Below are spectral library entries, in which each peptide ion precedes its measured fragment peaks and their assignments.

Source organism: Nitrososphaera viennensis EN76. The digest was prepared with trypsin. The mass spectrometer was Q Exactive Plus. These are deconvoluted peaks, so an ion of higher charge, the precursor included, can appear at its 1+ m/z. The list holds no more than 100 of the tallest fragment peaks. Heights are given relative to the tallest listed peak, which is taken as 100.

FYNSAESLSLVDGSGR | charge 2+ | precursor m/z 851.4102
120.081	100	imm(F)
129.102	44	?
130.086	8	?
136.076	45	imm(Y)
147.057	5	?
147.113	13	?
155.918	5	?
168.355	4	?
202.083	12	internal NS
213.651	5	?
273.120	12	internal NSA
278.114	8	internal YN
283.144	87	a2
311.139	32	b2
376.194	72	y4
391.163	5	?
425.180	12	b3
491.221	41	y5
538.433	5	?
563.322	5	?
590.289	21	y6
703.373	30	y7
790.406	69	y8
876.380	10	?
903.482	30	y9
990.521	92	y10
1049.415	6	?
1096.551	6	?
1119.565	82	y11
1190.600	43	y12
1277.629	24	y13
1391.673	32	y14
Conf.: almost certain

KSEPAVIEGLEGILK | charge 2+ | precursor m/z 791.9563
110.071	3	?
120.081	4	?
129.066	3	?
129.102	100	y1-18
130.087	6	y1-17
132.730	3	?
133.043	23	?
136.076	20	?
143.118	4	?
147.112	23	y1
155.081	4	?
161.038	6	?
169.134	8	?
171.095	15	?
172.108	12	?
183.112	5	?
183.149	7	?
186.088	4	?
197.129	6	?
199.091	8	?
211.144	3	?
216.134	4	b2
223.369	5	?
223.391	6	?
246.127	94	?
260.087	25	?
260.197	11	y2
274.122	14	?
275.206	4	?
283.140	23	?
327.166	4	b3-18
328.150	4	b3-17
331.125	18	?
339.240	8	?
345.176	24	b3
361.154	4	?
430.304	7	y4
430.696	4	?
485.346	52	?
510.277	3	?
638.926	4	?
681.467	18	?
729.453	7	y7
858.495	10	y8
916.125	4	?
971.576	24	y9
1210.623	4	b12
1238.742	42	y12
1239.009	4	?
1323.725	4	b13
Conf.: almost certain

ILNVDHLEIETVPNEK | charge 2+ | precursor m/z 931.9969
129.102	5	y1-18
130.086	3	y1-17
147.113	5	y1
186.124	3	internal NV-28
199.181	7	a2
212.103	8	internal PN
214.119	3	internal NV
227.175	6	b2
228.135	2	internal LN
251.151	2	internal HL
258.145	6	y2-18
276.156	9	y2
313.151	1	?
329.146	2	internal NVD
341.147	15	internal PNE
341.218	15	b3
373.171	3	y3-17
390.199	6	y3
401.173	1	?
412.292	1	?
452.216	2	?
469.240	4	y4-18
470.225	10	y4-17
487.251	100	y4
555.313	2	b5
579.291	1	?
586.318	4	y5
664.380	3	a6
687.366	4	y6
692.374	11	b6
712.358	1	y12^2
777.461	2	a7
805.458	11	b7
816.411	5	y7
822.436	1	?
919.455	3	?
923.491	2	precursor-17^2
929.492	5	y8
934.500	14	b8
937.473	2	?
1047.587	10	b9
1058.542	8	y9
1132.560	2	?
1171.621	7	y10
1176.628	9	b10
1233.652	2	?
1259.664	14	b11-18
1277.676	10	b11
1308.680	9	y11
1332.717	1	?
1333.705	1	?
1348.750	3	a12
1358.734	25	b12-18
1376.745	13	b12
1423.711	6	y12
1636.825	6	y14
1862.986	47	precursor
Conf.: almost certain